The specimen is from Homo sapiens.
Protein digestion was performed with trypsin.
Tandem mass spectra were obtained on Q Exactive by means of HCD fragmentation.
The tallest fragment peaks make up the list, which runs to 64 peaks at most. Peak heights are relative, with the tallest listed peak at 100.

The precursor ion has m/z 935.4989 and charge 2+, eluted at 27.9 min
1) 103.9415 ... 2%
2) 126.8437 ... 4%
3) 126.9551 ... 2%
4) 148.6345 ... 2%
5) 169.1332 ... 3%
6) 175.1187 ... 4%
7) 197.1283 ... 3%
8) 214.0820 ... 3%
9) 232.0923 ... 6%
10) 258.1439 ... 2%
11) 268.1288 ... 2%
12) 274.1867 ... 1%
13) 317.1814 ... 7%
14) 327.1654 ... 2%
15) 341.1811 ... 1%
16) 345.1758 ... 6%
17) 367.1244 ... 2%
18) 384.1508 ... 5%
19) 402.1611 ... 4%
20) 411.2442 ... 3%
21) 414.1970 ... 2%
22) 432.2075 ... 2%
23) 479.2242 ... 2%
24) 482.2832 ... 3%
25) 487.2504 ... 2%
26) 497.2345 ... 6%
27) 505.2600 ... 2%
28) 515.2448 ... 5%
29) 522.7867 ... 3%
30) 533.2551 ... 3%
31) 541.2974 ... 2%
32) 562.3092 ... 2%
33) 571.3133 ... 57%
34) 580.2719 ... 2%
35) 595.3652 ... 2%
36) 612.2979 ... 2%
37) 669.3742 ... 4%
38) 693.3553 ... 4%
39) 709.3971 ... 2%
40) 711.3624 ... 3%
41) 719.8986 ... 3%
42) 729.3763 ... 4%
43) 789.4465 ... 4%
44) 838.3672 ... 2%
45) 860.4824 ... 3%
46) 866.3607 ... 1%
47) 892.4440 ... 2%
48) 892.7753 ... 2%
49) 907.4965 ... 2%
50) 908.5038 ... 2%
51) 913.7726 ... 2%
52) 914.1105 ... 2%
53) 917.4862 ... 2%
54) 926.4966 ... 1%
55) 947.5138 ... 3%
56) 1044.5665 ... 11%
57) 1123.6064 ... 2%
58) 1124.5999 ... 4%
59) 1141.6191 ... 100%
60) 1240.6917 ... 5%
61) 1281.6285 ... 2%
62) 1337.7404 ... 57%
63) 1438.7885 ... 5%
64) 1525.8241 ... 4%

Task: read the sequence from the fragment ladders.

Precursor: m/z 935.4989; charge: 2+; neutral mass: 1868.983 Da.

y series, C-terminal residue first, counted from water plus a proton (19.018):
y1 175.1187: +156.1009 = R
y2 274.1867: +99.0680 = V
y3 411.2442: +137.0575 = H
y4 482.2832: +71.0390 = A
y5 595.3652: +113.0820 = L/I
y7 789.4465: +194.0813 = a gap consistent with G + H
y8 860.4824: +71.0359 = A
y9 947.5138: +87.0314 = S
y10 1044.5665: +97.0527 = P
y11 1141.6191: +97.0526 = P
y12 1240.6917: +99.0726 = V
y13 1337.7404: +97.0487 = P
y14 1438.7885: +101.0481 = T
y15 1525.8241: +87.0356 = S
Interval from the last y ion to the full peptide (MH+): 344.17 = a gap that this step does not resolve

Series: b; read from: N-terminus; start: a proton (1.007):
b ion 232.0923: +231.0850 = a gap consistent with A + C(+57.02)
b ion 345.1758: +113.0835 = L/I
b ion 432.2075: +87.0317 = S
b ion 533.2551: +101.0476 = T
b ion 729.3763: +196.1212 = a gap consistent with P + V

Together the steps give [gap 231.0850]LSTPVPPSA[gap 194.0813]LAHVR, with each open stretch written as its mass. Mass does not tell L from I, so L stands for either.

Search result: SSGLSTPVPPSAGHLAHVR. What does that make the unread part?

The gap of 231.0850 is SSG, calculated 231.086.
The gap of 194.0813 is GH, calculated 194.080.
Total: 1868.986 Da calculated, 1868.983 Da from the precursor.

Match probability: 99%
Fragment annotation: 175.1187 = y_1, 274.1867 = y_2, 411.2442 = y_3, 482.2832 = y_4, 595.3652 = y_5, 789.4465 = y_7, 860.4824 = y_8, 947.5138 = y_9, 1044.5665 = y_10, 522.7867 = y_10 2+, 1141.6191 = y_11, 571.3133 = y_11 2+, 1240.6917 = y_12, 1337.7404 = y_13, 669.3742 = y_13 2+, 1438.7885 = y_14, 719.8986 = y_14 2+, 1525.8241 = y_15, 232.0923 = b_3, 345.1758 = b_4, 432.2075 = b_5, 533.2551 = b_6, 729.3763 = b_8, 1123.6064 = y_11-H2O, 1124.5999 = y_11-NH3, 562.3092 = y_11-H2O 2+, 214.0820 = b_3-H2O, 327.1654 = b_4-H2O, 414.1970 = b_5-H2O, 515.2448 = b_6-H2O, 612.2979 = b_7-H2O, 711.3624 = b_8-H2O, 317.1814 = a_4, 505.2600 = a_6, 926.4966 = prec-H2O 2+, 169.1332 = int PV-CO, 197.1283 = int PV, 258.1439 = int SGL